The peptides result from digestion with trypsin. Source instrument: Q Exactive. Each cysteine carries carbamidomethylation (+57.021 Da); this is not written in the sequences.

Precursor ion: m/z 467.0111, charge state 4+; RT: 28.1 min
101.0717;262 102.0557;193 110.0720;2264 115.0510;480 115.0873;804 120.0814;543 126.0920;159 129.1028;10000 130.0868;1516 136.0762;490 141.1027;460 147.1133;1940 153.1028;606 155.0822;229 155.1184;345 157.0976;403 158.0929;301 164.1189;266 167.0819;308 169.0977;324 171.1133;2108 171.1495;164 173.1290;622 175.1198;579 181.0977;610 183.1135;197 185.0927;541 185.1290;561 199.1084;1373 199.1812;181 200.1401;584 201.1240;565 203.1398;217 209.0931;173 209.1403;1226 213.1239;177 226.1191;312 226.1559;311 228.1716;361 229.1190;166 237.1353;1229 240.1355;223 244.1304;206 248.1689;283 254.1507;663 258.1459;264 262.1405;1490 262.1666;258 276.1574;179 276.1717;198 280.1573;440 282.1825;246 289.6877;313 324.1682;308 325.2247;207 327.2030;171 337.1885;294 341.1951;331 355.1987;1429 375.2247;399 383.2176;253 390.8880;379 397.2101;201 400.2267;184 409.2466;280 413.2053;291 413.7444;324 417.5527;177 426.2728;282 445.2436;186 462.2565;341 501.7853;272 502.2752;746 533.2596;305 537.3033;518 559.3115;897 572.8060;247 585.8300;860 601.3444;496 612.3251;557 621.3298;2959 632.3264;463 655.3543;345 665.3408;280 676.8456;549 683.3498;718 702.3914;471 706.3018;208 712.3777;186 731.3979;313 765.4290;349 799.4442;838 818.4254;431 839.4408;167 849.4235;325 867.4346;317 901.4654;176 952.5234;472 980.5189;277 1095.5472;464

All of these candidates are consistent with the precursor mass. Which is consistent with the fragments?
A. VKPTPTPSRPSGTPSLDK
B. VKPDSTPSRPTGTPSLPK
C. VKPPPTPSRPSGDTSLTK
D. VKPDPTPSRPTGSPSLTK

Answer: A, VKPTPTPSRPSGTPSLDK. Totals of matched b and y ions: 14 for A, 4 for B, 4 for C and 4 for D.

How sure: very high
Assigned peaks: 129.1028 y1-18, 130.0868 y1-17, 147.1133 y1, 228.1716 b2, 244.1304 y2-18, 262.1405 y2, 262.1666 b5(2+), 280.1573 y5(2+), 325.2247 b3, 327.2030 int(KPT), 341.1951 int(PSR), 375.2247 y3, 397.2101 int(PTPT), 409.2466 b4-17, 413.2053 int(PSLD), 426.2728 b4, 462.2565 y4, 559.3115 y5, 572.8060 y11(2+), 612.3251 y12-18(2+), 621.3298 y12(2+), 702.3914 b14(2+), 901.4654 y9